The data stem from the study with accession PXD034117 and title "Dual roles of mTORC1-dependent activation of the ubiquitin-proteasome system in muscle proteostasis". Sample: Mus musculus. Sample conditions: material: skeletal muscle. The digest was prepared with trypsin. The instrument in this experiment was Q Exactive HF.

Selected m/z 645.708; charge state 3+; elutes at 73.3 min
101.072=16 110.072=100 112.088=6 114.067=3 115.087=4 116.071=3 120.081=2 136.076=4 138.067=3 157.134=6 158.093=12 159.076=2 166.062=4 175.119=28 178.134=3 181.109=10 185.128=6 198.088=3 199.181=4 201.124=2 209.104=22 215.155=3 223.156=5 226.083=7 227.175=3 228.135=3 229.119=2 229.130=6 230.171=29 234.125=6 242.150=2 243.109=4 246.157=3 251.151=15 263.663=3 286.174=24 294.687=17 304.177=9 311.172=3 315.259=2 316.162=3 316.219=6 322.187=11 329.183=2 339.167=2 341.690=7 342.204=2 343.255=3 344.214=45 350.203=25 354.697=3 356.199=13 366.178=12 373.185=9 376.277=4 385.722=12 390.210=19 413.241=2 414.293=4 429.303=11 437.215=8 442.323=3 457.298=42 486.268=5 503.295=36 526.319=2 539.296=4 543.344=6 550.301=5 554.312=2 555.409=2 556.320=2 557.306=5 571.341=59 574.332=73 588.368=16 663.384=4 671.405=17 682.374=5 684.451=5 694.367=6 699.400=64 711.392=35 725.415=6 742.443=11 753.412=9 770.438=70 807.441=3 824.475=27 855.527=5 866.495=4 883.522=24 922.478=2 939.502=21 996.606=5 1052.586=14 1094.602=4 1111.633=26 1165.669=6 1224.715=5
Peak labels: 110.072 H immonium, 574.332 y6, 770.438 b5, 699.400 b4, 571.341 b3, 344.214 b1, 457.298 b2, 503.295 y5, 711.392 y7, 230.171 intact tag, 175.119 y1, 824.475 y8, 1111.633 b8, 883.522 b6, 209.104 internal-HA, 939.502 y9, 390.210 y4, 671.405 a4, 101.072 Q immonium, 251.151 internal-LH, 1052.586 y10, 356.199 y7²⁺, 366.178 internal-DLH, 158.093 y1-NH3, 322.187 internal-LHA, 742.443 a5, 429.303 a2, 181.109 internal-HA-CO, 373.185 y4-NH3, 753.412 b5-NH3, 437.215 internal-DLHA, 185.128 internal-AL, 316.219 a1, 229.130 y2-NH3, 1165.669 y11, 694.367 y7-NH3, 157.134 internal-AL-CO, 112.088 R-NH3 immonium, 543.344 a3, 996.606 b7, 855.527 a6, 557.306 y6-NH3, 486.268 y5-NH3, 223.156 internal-LH-CO, 682.374 b4-NH3, 1224.715 b9, 243.109 internal-NQ, 1094.602 b8-NH3, 866.495 b6-NH3, 199.181 internal-LL-CO, 246.157 y2, 807.441 y8-NH3, 228.135 internal-LN, 316.162 y3-NH3, 227.175 internal-LL, 229.119 internal-LD, 922.478 y9-NH3, 556.320 y6-H2O, 329.183 internal-ALGS, 201.124 internal-LD-CO, 159.076 internal-SA, 554.312 b3-NH3, 413.241 internal-ALLD, 342.204 internal-LLD, 242.150 internal-ALG
Peptide: [+229.1629]-NLNQALLDLHALGSAR (confident)
Cleavages seen: 14 of 15